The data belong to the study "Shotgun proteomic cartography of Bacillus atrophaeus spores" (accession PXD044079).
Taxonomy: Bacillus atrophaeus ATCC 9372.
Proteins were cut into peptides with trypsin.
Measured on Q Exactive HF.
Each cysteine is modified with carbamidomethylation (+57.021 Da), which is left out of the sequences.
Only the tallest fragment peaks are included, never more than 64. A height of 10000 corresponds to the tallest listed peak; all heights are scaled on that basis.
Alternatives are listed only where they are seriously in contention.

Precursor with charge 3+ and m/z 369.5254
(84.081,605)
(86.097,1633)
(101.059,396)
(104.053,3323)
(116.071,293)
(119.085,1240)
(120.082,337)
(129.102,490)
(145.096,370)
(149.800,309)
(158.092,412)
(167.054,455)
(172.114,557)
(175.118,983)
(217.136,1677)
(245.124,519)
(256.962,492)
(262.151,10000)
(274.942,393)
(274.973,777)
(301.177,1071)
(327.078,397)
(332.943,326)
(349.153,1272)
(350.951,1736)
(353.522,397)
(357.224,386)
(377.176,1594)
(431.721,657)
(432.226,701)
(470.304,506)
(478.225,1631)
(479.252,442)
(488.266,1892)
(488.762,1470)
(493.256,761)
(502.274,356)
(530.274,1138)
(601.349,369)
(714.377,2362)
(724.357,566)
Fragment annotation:
m/z 175.118: y1
m/z 262.151: y2
m/z 377.176: y3
m/z 478.225: y4
m/z 431.721: y7++
m/z 488.266: y8++
m/z 530.274: b4
m/z 158.092: y1-NH3
m/z 245.124: y2-NH3
m/z 217.136: a2
m/z 86.097: immonium L/I
m/z 104.053: immonium M
m/z 432.226: y7++ isotope
Rank 1: MIREVTDSR (confidence 0.99)
Mods: none
Molecular formula: C44H79N15O16S
Explained intensity: 58%
Observed mass: 1105.554 Da